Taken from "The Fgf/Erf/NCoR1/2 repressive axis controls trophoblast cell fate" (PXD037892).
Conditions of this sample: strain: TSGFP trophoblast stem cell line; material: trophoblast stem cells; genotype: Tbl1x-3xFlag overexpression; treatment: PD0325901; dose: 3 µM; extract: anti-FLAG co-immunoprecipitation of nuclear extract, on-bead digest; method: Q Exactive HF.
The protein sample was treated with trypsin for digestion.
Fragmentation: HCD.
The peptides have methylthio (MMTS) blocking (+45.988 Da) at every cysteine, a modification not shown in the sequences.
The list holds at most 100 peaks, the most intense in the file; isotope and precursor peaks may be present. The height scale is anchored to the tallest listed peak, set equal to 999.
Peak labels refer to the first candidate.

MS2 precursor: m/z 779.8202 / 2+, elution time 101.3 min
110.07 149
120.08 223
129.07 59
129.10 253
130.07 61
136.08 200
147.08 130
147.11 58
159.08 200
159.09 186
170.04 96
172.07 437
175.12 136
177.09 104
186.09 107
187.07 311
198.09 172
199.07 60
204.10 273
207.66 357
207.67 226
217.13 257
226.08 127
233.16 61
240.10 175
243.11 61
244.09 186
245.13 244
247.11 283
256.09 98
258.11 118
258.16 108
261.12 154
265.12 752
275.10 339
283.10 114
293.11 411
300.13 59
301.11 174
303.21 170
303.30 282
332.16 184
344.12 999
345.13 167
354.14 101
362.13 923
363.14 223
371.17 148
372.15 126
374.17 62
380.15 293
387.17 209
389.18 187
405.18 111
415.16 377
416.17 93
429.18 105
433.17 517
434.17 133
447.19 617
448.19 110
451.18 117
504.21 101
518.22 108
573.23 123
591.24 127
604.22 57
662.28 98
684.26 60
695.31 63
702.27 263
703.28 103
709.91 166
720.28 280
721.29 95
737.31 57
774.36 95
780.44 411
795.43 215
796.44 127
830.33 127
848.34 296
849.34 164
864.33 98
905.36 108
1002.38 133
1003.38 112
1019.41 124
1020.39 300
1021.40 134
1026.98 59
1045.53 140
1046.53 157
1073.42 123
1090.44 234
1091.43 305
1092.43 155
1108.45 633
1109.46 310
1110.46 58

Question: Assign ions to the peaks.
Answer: y2 +NA = 204.10, y3 +G = 261.12, y4 +Q = 389.18, y5 +E = 518.22, y7 +GS = 662.28, y9 +SD = 864.33, y11 +PF = 1108.45, b2 +EY = 293.11, b3 +S = 380.15, b4 +A = 451.18, b6 +PF = 695.31, y2-H2O = 186.09, y2-NH3 = 187.07, y3-H2O = 243.11, y3-NH3 = 244.09, y4-H2O = 371.17, y4-NH3 = 372.15, y11-H2O = 1090.44, y11-NH3 = 1091.43, b2-H2O = 275.10, b3-H2O = 362.13, b4-H2O = 433.17, a2 = 265.12, internal-QGN = 300.13, internal-PFS = 332.16, internal-PFSD = 447.19, internal-PFSDG = 504.21, internal-PFSDGS = 591.24, immonium F = 120.08, immonium Y = 136.08, b3-H2O iso1 = 363.14, b4-H2O iso1 = 434.17, internal-PFSD iso1 = 448.19, y11-NH3 iso1 = 1092.43, y11 iso1 = 1109.46, y11 iso2 = 1110.46

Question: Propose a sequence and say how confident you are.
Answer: EYSAPFSDGSEQGNA
ID confidence: near certain
Not ruled out: none found